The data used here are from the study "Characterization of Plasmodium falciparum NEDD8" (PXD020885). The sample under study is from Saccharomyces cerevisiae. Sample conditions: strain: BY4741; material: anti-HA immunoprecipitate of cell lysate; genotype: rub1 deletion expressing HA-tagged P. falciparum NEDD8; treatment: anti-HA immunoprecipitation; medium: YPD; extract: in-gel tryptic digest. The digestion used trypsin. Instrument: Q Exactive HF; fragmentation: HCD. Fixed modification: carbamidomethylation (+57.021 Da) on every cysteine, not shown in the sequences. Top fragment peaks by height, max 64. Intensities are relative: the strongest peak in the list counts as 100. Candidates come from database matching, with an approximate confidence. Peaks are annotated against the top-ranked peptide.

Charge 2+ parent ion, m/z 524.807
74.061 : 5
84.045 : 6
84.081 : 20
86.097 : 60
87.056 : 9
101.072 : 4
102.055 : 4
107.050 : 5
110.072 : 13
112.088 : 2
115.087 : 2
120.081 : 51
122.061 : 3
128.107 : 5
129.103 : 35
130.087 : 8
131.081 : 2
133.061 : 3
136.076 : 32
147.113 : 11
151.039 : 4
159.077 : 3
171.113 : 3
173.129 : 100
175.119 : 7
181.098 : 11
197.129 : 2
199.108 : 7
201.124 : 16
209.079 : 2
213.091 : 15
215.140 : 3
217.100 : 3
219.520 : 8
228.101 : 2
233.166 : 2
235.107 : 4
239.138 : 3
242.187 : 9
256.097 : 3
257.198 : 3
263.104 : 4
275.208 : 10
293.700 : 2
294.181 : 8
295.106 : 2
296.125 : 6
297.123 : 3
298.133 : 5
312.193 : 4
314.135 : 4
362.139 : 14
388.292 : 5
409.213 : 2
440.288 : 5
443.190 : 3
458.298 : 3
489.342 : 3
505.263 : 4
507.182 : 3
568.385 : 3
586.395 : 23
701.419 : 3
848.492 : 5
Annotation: 173.129 a2 | 86.097 immonium L/I | 120.081 immonium F | 129.103 y1-18 | 586.395 y5 | 84.081 immonium K-17 | 201.124 b2 | 147.113 y1 | 181.098 int. PT-18 | 275.208 y2 | 242.187 int. LK | 294.181 int. PTL-18 | 130.087 y1-17 | 199.108 int. PT | 296.125 int. DPT-18 | 440.288 int. PTLK | 388.292 y3 | 74.061 immonium T | 848.492 y7 | 235.107 int. FD-28 | 263.104 int. FD | 312.193 int. PTL | 314.135 int. DPT | 171.113 int. PT-28 | 489.342 y4 | 215.140 int. TL | 568.385 y5-18 | 701.419 y6 | 257.198 y2-18 | 197.129 int. TL-18 | 293.700 y5^2
Candidate: SLFDPTLKK
Conf.: almost certain, 99%
PTMs: none | Formula: C49H81N11O14 | Calculated mass: 1047.5964 Da | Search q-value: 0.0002 | From protein: Phosphatidylethanolamine N-methyltransferase (CHO2, P05374) | Residues: 46-54 | Taxon: Saccharomyces cerevisiae